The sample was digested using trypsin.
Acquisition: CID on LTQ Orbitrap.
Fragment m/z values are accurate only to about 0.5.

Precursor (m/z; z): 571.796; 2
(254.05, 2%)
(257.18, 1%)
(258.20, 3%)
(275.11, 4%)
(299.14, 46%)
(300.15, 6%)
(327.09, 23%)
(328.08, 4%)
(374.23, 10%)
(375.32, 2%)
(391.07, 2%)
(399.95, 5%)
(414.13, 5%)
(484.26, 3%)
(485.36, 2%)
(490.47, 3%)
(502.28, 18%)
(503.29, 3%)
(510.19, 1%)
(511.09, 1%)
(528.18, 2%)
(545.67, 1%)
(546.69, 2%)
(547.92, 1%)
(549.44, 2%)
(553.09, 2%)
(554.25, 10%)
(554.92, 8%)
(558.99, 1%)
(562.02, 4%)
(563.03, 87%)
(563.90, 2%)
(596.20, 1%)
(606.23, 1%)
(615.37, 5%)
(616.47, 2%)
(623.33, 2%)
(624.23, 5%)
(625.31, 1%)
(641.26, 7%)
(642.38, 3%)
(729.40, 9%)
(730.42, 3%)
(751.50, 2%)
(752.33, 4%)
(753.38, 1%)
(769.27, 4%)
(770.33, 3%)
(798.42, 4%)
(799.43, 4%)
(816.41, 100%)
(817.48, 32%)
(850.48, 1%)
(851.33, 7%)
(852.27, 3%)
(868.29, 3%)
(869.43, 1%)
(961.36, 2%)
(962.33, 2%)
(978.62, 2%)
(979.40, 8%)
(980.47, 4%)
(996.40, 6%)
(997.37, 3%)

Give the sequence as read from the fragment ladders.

Precursor m/z 571.796 at 2+ works out to 1141.577 Da neutral mass.

y series, read from the C-terminus, starting from water plus a proton (19.018):
y2 275.11: +256.09 = tentatively K/Q + K/Q
y3 374.23: +99.12 = V
y4 502.28: +128.05 = K/Q
y5 615.37: +113.09 = L/I
y6 729.40: +114.03 = N
y7 816.41: +87.01 = S
Beyond the last y ion, up to the whole peptide (MH+): 326.17 = tentatively Y + Y

For the b series, read from the N-terminus and start from a proton (1.007):
b2 327.09: +326.08 = tentatively Y + Y
b3 414.13: +87.04 = S
b4 528.18: +114.05 = N
b5 641.26: +113.08 = L/I
b6 769.27: +128.01 = K/Q
b7 868.29: +99.02 = V
b8 996.40: +128.11 = K/Q
Delta mass, final b ion to full peptide (MH+ minus water): 128.17 = K/Q

That gives [326.08]SNL(K/Q)V(K/Q)(K/Q); these steps do not settle the rest. Mass does not tell L from I, so L stands for either.

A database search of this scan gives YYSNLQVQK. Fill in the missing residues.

The gap of 326.08 is YY, calculated 326.127.
Peptide mass: 1141.577 Da (calculated).

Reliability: 99%
Fragment matches:
mz,ion
275.11,y_2
374.23,y_3
502.28,y_4
615.37,y_5
729.40,y_6
816.41,y_7
327.09,b_2
414.13,b_3
528.18,b_4
641.26,b_5
769.27,b_6
868.29,b_7
996.40,b_8
258.20,y_2-NH3
484.26,y_4-H2O
798.42,y_7-H2O
799.43,y_7-NH3
624.23,b_5-NH3
752.33,b_6-NH3
851.33,b_7-NH3
299.14,a_2
979.40,y_8 or b_8-NH3
563.03,precursor-H2O(2+)
375.32,y_3+i
503.29,y_4+i
616.47,y_5+i
625.31,b_5-NH3+i
642.38,b_5+i
730.42,y_6+i
753.38,b_6-NH3+i
770.33,b_6+i
817.48,y_7+i
852.27,b_7-NH3+i
869.43,b_7+i
997.37,b_8+i